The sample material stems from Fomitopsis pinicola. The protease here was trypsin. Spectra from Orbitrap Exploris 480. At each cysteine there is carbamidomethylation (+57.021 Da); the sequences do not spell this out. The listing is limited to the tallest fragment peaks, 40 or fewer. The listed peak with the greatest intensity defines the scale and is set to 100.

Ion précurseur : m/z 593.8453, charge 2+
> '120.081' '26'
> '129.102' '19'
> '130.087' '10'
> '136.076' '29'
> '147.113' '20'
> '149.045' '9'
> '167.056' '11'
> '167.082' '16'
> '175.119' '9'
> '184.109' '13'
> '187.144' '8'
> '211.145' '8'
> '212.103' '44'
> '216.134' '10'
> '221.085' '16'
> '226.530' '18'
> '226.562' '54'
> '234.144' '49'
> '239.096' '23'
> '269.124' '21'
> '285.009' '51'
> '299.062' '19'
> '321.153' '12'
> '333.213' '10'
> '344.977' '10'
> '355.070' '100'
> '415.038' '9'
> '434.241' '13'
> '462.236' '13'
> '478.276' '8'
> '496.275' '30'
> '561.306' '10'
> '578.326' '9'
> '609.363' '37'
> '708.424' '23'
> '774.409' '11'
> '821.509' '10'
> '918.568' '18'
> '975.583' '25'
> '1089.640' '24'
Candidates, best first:
1. PNGPLVLYVSK (99%)
PTMs: none
Chemical formula: C56H91N13O15
Monoisotopic mass: 1185.6758 Da
Mass error: +0.2 ppm
Share of listed intensity explained: 50%
Cleavages seen: 10 of 10
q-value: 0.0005
Precursor neutral mass: 1185.676 Da
Specificity: one end was not made by the enzyme
Order not shown by the fragments: none
Peaks accounted for:
m/z 147.113: y1+
m/z 234.144: y2+
m/z 333.213: y3+
m/z 496.275: y4+
m/z 609.363: y5+
m/z 708.424: y6+
m/z 821.509: y7+
m/z 918.568: y8+
m/z 975.583: y9+
m/z 1089.640: y10+
m/z 212.103: b2+
m/z 269.124: b3+
m/z 578.326: b6+
m/z 129.102: y1-H2O+
m/z 130.087: y1-NH3+
m/z 216.134: y2-H2O+
m/z 462.236: b5-NH3+
m/z 561.306: b6-NH3+
m/z 184.109: a2+
m/z 211.145: internal PL
m/z 136.076: imm Y